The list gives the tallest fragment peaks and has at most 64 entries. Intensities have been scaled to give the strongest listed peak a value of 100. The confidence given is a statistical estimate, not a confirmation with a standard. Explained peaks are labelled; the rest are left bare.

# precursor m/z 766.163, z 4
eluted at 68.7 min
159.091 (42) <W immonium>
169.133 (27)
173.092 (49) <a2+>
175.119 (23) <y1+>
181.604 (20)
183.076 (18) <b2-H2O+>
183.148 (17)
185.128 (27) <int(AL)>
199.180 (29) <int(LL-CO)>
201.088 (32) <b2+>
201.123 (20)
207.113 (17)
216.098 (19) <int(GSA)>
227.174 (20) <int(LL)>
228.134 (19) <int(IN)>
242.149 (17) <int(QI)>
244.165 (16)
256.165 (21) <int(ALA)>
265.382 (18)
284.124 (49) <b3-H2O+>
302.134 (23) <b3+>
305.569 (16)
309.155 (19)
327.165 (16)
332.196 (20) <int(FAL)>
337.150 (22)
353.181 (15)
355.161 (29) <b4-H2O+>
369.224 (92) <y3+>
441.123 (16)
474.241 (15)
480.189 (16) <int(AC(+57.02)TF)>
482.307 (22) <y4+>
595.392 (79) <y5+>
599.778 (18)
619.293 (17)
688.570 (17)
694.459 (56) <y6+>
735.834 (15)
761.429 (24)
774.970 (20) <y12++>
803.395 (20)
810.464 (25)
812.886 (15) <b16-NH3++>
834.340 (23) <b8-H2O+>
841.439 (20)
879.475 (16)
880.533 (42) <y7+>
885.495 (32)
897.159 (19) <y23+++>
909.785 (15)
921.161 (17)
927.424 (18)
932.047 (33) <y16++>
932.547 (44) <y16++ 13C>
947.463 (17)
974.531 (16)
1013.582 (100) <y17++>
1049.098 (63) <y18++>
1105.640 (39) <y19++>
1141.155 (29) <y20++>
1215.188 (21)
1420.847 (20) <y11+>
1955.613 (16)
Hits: {"EATAC(+57.02)TFALAYGSAVKQINK(+57.02)WVLLPPR": 0.65, "EATAC(+57.02)TFALAYGSAVK(+57.02)QINKWVLLPPR": 0.05}

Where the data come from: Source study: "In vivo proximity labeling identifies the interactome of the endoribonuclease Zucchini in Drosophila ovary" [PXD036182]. Organism(s): Drosophila melanogaster. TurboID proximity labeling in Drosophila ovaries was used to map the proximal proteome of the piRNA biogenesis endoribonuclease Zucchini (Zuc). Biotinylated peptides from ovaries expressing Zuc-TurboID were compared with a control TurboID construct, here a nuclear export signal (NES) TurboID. Recorded for this sample: material: ovary; extract: streptavidin-enriched biotinylated peptides. Protein cleavage by trypsin. Spectra from Orbitrap Eclipse, fragmentation method HCD.